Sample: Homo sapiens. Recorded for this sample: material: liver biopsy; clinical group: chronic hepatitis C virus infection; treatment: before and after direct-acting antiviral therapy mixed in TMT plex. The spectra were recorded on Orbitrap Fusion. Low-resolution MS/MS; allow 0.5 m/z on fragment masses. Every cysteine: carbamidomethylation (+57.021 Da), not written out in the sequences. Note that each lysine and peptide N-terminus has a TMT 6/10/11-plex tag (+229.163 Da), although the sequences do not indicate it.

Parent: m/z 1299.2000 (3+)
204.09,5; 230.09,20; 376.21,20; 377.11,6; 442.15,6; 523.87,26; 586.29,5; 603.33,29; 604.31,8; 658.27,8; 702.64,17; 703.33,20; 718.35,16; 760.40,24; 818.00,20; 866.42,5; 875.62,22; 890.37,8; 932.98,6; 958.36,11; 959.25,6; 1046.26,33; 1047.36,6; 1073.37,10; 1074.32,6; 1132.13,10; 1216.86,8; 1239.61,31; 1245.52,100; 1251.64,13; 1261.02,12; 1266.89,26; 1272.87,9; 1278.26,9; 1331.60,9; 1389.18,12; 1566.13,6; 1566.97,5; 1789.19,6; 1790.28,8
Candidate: no confident match
Neutral mass: 3894.578 Da